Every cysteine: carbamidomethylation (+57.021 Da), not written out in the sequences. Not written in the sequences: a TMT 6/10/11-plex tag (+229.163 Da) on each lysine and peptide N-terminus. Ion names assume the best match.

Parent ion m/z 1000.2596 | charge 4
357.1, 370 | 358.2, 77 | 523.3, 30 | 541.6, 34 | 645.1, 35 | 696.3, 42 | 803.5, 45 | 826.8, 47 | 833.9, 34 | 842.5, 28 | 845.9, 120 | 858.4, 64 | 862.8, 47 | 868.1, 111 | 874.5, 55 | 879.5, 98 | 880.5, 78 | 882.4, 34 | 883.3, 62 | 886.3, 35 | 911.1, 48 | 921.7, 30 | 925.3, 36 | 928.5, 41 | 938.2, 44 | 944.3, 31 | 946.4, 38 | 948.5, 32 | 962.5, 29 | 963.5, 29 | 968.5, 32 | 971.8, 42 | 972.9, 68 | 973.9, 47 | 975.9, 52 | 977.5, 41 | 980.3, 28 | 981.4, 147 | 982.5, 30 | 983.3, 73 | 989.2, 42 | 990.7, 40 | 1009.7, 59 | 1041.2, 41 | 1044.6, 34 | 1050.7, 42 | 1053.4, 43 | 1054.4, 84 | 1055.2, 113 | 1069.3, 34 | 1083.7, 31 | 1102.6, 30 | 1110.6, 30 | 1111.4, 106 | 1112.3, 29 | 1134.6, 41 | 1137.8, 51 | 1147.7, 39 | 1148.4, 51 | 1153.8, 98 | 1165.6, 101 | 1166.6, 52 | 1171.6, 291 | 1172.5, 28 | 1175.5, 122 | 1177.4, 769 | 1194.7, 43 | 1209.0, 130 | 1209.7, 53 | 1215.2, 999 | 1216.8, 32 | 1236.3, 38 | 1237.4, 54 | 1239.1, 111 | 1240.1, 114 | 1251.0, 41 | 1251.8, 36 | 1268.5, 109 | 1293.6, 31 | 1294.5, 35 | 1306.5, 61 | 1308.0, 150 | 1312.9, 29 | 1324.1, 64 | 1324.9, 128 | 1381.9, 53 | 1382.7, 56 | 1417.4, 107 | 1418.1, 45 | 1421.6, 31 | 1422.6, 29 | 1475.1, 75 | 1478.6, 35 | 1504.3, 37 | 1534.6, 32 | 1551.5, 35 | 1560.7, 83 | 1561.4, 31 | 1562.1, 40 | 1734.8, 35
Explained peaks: no ion series assigned
Sequence: no confident match

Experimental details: The sample was obtained from Saccharomyces cerevisiae. The sample: run type: fraction series; method: TMT 2-plex, multinotch SPS-MS3, Orbitrap Fusion; fraction: super-fraction 5. Fragment tolerance: 0.5 m/z.